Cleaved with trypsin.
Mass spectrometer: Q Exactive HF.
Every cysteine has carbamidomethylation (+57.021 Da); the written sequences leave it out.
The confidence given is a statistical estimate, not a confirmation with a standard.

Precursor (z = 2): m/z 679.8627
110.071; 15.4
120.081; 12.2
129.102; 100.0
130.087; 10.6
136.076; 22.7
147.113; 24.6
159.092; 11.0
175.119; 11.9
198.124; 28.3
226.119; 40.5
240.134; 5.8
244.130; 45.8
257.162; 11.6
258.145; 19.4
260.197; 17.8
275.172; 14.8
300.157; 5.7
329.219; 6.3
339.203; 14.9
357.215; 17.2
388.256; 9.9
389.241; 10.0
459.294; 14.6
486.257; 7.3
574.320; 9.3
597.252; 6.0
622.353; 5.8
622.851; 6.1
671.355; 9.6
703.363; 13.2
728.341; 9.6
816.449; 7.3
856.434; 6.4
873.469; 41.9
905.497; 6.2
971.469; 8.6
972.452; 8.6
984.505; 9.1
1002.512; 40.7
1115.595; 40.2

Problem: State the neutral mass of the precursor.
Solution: Evaluating 2 × (m/z − 1.00728) gives 1357.711 Da.

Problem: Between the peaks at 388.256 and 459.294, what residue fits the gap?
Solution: The interval measures 71.038 and matches alanine (A), residue mass 71.037.

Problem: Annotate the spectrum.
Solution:
y1: 147.113
y2: 275.172
y3: 388.256
y4: 459.294
y5: 574.320
y6: 703.363
y7: 816.449
y8: 873.469
y9: 1002.512
y10: 1115.595
y11^2+: 622.353
b2: 244.130
b3: 357.215
b4: 486.257
b9: 971.469
y1-18: 129.102
y1-17: 130.087
y2-18: 257.162
y2-17: 258.145
y8-17: 856.434
y9-18: 984.505
b2-18: 226.119
b3-18: 339.203
a3: 329.219
p-17^2+: 671.355
internal-LEG: 300.157
y11^2+ 13C: 622.851

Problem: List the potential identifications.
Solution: N(+0.98)KLEGLEDALQK [99%]